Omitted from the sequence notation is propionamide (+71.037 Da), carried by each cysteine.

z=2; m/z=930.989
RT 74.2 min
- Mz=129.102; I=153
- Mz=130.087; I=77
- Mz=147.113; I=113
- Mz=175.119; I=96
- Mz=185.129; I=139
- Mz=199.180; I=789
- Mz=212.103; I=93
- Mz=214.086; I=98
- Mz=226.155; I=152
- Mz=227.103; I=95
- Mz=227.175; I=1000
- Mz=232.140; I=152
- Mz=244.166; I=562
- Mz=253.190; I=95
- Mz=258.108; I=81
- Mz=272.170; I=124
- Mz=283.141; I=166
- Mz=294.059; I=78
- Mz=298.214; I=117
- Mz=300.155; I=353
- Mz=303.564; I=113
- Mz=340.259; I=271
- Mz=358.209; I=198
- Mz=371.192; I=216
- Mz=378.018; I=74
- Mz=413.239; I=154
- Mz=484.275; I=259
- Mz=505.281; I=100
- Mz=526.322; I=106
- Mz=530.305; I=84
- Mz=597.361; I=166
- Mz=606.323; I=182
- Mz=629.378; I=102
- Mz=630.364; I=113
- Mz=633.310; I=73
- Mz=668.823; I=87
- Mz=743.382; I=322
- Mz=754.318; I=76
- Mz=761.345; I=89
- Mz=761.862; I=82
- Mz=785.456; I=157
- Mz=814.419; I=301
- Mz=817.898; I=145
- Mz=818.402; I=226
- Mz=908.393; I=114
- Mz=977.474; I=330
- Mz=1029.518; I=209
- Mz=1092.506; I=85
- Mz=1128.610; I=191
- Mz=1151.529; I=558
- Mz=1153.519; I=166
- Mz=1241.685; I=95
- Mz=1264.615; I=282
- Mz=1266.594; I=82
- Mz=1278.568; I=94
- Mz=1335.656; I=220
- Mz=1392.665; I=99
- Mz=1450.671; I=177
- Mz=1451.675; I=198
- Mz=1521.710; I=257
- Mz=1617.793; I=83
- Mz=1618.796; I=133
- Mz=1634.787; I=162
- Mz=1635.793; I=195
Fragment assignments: 147.113 -> y1 +K; 244.166 -> y2 +P; 358.209 -> y3 +N; 505.281 -> y4 +F; 606.323 -> y5 +T; 743.382 -> y6 +H; 814.419 -> y7 +A; 977.474 -> y8 +Y; 1151.529 -> y9 +C; 1264.615 -> y10 +L; 1335.656 -> y11 +A; 1450.671 -> y12 +D; 1521.710 -> y13 +A; 1634.787 -> y14 +L; 817.898 -> y14^2; 227.175 -> b2 +LI; 340.259 -> b3 +L; 526.322 -> b5 +AD; 597.361 -> b6 +A; 1617.793 -> b14; 129.102 -> y1-18; 130.087 -> y1-17; 226.155 -> y2-18; 199.180 -> a2; 185.129 -> internal LA; 212.103 -> internal NP; 258.108 -> internal ADA; 298.214 -> internal ILA; 300.155 -> internal LAD; 371.192 -> internal LADA; 413.239 -> internal ILAD; 818.402 -> y14^2 isotope; 1451.675 -> y12 isotope; 1618.796 -> b14 isotope; 1635.793 -> y14 isotope
Top candidate: LILADALCYAHTFNPK
Assignment confidence: 99%
Could also be: none
Chemical formula: C86H133N21O23S | Share of listed intensity explained: 72% | Bond coverage: 14 of 15 | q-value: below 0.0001 | Taxon: Bos taurus | Measured neutral mass: 1859.963 Da | Residues whose order the peaks leave open: none

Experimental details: Sampled organism(s): Bos taurus. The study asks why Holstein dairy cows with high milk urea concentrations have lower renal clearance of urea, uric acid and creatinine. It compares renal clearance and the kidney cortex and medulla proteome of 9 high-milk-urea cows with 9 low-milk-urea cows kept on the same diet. The sample: strain: German Holstein; material: kidney cortex and medulla; medium: total mixed ration, 15% crude protein. Digestion was done with trypsin. Spectra from Q Exactive HF.